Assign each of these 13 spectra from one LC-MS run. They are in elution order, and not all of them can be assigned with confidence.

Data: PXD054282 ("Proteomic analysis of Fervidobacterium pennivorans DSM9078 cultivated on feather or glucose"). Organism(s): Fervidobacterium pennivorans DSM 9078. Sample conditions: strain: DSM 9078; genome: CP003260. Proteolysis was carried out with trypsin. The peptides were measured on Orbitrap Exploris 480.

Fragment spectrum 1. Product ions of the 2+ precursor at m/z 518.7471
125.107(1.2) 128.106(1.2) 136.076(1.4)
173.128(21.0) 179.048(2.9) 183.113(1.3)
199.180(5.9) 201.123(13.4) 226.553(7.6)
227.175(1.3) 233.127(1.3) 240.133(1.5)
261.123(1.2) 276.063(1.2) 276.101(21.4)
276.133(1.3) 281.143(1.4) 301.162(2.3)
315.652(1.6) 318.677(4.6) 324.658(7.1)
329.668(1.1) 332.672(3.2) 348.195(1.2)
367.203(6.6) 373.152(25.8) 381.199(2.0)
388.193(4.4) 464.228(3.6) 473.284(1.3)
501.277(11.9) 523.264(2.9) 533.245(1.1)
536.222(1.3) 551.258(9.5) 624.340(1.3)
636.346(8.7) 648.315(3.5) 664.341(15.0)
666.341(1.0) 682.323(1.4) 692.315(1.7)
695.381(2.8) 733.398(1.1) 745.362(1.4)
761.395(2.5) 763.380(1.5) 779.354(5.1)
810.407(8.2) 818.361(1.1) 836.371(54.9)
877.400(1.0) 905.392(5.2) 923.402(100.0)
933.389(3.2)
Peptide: no peptide assigned

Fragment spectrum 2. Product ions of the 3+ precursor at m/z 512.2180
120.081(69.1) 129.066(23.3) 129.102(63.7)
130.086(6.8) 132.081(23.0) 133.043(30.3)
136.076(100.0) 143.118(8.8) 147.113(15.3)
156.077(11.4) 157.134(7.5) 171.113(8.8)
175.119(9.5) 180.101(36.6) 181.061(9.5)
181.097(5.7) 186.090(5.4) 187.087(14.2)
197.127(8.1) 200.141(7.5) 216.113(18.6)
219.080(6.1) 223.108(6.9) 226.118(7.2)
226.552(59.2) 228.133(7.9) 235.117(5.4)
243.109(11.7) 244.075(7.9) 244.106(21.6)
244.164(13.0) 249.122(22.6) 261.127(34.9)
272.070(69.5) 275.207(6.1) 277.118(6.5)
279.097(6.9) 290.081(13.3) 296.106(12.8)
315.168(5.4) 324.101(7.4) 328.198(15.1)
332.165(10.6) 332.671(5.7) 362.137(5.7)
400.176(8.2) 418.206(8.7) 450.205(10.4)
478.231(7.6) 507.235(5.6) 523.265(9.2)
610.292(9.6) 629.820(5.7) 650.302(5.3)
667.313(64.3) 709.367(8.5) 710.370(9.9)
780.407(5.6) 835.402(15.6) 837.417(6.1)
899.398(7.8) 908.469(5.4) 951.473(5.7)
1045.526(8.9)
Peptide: unknown
Several fragments fit a peptide of similar m/z: AGGGIGSNFSR (2+, m/z 511.75): 129.07 (b2), 175.12 (y1), 243.11 (b4), 523.27 (y4), 610.29 (y5), 667.31 (y6), 837.42 (y8)

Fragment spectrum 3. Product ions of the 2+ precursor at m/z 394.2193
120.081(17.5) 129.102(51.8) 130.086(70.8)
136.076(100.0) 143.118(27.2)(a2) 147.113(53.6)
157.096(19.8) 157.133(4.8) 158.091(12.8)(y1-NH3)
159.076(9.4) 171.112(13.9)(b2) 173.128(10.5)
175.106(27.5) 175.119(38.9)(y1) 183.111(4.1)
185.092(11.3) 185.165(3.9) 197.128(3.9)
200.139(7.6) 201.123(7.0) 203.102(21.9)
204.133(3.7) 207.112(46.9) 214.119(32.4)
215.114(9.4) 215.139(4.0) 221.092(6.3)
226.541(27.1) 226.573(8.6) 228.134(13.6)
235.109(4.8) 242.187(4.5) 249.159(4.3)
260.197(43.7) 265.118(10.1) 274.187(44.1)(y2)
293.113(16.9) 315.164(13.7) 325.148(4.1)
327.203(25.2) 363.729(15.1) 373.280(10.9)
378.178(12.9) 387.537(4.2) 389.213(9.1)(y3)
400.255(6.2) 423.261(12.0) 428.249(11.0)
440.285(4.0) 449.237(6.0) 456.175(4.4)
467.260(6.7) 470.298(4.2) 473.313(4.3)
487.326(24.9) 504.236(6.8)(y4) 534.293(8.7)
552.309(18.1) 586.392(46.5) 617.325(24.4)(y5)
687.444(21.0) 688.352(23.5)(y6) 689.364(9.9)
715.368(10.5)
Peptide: VALDDVR
P(correct): 95%
Other candidates: none close
Mods: none
Theoretical neutral mass: 786.4236 Da

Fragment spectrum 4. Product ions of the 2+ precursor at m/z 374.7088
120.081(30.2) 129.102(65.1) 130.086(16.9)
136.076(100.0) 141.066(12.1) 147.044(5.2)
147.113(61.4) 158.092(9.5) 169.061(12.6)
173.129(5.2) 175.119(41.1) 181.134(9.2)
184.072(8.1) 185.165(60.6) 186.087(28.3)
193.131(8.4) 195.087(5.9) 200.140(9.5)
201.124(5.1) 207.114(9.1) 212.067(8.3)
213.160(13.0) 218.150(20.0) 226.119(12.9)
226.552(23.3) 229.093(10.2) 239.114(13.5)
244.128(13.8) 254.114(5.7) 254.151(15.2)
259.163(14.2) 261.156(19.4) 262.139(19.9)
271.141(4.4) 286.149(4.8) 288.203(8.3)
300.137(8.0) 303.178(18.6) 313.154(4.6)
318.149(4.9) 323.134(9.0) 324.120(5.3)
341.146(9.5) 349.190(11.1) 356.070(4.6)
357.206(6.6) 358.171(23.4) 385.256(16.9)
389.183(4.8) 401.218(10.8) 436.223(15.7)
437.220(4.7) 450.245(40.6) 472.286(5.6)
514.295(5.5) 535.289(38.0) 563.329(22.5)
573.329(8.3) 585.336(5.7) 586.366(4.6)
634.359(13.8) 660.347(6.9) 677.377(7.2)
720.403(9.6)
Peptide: unknown

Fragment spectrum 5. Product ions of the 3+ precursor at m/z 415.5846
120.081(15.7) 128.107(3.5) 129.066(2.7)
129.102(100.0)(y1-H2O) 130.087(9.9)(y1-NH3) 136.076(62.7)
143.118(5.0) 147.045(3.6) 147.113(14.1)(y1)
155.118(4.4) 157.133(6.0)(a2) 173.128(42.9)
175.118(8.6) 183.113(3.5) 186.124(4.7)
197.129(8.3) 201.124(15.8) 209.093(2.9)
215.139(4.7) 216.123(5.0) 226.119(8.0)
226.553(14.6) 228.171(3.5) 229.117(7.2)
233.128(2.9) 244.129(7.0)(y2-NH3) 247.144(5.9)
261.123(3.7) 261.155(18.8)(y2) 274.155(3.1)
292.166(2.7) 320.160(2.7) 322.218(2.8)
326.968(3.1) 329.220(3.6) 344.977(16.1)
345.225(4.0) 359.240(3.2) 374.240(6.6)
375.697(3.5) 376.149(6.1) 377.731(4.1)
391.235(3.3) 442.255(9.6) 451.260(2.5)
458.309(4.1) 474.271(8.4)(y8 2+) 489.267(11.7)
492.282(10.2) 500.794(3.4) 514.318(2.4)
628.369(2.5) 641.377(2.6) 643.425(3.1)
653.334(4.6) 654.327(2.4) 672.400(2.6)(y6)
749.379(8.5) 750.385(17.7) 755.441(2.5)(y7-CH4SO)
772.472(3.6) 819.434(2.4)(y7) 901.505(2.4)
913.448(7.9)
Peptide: IALKM[+15.9949]GLIQNK
P(correct): 75%
Other candidates: anything else (25%)
Probable second peptide in the scan: EIVEEGKIAVR (3+, m/z 414.91): 175.12 (y1), 345.23 (y3), 458.31 (y4), 643.43 (y6), 901.51 (y8)

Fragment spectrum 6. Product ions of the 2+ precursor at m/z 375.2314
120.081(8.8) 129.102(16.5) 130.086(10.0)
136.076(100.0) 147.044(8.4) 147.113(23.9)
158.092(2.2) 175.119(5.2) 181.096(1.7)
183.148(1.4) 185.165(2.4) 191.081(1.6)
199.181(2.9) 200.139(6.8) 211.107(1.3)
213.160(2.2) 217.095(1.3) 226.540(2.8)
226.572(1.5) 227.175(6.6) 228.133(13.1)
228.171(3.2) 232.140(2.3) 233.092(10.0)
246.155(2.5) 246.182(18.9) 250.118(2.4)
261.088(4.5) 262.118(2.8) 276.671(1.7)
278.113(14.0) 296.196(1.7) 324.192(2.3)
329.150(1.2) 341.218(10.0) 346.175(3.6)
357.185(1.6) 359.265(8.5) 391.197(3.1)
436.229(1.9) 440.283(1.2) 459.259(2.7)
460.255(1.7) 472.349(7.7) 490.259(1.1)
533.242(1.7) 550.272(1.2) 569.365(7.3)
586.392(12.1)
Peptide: none found

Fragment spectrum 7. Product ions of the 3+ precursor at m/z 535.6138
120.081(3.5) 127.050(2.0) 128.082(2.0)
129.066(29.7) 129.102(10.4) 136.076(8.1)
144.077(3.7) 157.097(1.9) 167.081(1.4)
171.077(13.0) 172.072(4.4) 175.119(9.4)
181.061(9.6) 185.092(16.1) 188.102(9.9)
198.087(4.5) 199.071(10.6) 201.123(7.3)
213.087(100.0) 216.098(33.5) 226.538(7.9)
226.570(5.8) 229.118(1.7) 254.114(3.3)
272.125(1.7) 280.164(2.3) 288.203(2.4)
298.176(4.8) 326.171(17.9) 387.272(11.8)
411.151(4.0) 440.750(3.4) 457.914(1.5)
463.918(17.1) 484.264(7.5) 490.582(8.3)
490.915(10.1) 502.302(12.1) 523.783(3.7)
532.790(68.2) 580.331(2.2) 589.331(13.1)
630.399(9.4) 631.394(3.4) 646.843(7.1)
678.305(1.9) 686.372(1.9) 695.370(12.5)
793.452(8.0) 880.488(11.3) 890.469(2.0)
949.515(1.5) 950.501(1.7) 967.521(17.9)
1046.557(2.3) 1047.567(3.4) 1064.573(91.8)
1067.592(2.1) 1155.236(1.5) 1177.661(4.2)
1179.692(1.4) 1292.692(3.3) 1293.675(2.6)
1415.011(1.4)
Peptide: unassigned

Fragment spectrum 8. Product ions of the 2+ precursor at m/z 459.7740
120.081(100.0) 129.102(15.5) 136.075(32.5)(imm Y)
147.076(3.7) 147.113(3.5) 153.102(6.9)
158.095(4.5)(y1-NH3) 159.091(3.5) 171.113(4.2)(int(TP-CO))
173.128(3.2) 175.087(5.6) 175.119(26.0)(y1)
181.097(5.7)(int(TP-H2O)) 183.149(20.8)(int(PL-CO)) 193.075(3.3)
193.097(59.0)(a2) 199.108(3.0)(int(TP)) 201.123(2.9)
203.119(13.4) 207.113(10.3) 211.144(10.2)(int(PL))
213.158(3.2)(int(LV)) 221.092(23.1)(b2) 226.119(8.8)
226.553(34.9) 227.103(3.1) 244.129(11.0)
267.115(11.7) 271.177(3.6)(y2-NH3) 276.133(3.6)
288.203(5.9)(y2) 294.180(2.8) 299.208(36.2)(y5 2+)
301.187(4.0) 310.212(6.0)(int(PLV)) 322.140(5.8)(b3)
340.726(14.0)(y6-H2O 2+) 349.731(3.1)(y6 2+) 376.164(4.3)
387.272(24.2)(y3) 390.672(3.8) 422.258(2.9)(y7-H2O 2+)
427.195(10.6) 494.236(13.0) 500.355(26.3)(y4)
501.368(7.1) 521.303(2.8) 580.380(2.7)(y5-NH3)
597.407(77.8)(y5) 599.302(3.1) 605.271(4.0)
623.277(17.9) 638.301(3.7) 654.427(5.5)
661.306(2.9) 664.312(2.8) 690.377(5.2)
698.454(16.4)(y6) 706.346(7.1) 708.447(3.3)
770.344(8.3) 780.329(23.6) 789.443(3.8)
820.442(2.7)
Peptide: GYTPLVIR
P(correct): 95%
Other candidates: none close
Mods: none
Theoretical neutral mass: 917.5335 Da

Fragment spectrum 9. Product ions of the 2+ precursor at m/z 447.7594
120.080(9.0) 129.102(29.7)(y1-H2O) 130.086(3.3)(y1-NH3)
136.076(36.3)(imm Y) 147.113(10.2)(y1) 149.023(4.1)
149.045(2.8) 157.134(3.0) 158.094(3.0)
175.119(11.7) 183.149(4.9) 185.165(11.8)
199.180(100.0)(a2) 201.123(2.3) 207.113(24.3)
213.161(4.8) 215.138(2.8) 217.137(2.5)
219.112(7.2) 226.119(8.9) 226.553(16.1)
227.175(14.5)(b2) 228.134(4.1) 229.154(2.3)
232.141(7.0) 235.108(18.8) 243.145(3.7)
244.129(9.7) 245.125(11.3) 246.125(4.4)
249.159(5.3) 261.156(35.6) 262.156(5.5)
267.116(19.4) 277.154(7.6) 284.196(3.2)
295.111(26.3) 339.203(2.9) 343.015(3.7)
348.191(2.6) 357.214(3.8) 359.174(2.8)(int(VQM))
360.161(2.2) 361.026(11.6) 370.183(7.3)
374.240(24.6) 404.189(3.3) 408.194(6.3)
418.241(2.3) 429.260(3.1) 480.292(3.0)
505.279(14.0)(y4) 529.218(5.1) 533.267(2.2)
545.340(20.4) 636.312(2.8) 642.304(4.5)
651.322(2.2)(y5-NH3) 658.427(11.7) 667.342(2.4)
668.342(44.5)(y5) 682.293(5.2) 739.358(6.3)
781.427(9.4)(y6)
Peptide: ILYVQMK
P(correct): 55%
Other candidates: anything else (45%)

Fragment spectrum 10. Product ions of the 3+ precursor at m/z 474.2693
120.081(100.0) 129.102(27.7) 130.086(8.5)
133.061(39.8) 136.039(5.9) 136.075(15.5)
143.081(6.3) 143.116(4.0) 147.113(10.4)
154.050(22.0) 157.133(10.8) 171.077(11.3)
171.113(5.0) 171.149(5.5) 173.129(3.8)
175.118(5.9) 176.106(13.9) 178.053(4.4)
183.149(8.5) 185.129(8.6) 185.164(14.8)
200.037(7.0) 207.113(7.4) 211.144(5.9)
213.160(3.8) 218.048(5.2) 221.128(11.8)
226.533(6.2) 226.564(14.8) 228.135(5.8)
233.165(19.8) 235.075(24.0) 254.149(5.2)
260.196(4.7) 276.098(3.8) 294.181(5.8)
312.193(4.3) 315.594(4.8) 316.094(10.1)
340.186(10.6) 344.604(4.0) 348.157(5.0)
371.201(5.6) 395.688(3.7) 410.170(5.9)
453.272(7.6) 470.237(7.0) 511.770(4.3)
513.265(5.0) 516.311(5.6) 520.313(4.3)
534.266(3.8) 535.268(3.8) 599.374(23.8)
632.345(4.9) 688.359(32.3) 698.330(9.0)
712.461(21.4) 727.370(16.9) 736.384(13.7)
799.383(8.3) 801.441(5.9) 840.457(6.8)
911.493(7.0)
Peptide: not identified

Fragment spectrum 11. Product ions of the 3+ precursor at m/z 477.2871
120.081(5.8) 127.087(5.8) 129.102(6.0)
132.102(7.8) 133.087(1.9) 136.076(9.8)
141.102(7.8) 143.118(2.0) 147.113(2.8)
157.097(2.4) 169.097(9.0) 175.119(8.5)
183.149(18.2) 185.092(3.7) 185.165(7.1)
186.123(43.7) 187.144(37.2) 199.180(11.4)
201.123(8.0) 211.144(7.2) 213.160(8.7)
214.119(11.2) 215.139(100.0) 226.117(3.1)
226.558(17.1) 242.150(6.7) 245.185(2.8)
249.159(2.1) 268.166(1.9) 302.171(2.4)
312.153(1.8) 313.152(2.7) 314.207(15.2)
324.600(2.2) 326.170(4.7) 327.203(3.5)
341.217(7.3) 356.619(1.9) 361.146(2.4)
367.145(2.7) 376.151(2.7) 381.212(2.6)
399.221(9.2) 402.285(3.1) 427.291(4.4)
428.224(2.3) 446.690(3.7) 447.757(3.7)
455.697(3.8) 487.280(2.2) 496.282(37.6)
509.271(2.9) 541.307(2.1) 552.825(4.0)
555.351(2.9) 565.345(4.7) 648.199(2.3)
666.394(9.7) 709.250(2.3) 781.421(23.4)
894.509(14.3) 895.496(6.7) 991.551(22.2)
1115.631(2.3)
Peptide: unassigned

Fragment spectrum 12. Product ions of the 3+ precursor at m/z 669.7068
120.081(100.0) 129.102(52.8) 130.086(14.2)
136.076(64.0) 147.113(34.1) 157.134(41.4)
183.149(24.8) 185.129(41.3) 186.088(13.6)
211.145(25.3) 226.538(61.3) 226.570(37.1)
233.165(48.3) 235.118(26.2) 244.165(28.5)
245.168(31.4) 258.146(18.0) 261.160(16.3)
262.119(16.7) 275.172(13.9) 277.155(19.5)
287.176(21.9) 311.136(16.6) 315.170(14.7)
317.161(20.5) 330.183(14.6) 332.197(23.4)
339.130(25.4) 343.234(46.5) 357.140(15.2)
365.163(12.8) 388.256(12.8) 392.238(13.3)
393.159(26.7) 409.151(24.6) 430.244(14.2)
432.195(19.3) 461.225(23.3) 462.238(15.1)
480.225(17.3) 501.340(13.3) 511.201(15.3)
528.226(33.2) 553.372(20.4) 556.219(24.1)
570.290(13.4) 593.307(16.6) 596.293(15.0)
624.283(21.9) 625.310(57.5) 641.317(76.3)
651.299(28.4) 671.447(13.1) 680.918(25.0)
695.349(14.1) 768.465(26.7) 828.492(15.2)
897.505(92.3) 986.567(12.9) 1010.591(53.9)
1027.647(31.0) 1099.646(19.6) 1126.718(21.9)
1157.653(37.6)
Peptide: unassigned

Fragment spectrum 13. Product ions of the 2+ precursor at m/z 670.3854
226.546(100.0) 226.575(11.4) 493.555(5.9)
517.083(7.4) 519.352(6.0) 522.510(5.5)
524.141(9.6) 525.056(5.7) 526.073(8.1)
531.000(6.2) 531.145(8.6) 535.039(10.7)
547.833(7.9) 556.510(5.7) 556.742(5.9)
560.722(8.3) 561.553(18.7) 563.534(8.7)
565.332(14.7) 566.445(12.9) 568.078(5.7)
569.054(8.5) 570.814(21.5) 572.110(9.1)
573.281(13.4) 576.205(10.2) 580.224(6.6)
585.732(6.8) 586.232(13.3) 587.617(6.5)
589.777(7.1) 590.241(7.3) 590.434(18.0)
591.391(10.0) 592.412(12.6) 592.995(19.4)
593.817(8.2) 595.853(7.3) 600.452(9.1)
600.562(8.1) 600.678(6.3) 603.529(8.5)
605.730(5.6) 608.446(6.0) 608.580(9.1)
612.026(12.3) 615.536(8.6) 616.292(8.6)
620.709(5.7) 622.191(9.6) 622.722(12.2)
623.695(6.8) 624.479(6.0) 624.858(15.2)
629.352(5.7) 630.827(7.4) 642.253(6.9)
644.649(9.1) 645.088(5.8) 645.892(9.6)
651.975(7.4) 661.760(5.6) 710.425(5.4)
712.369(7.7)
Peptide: not identified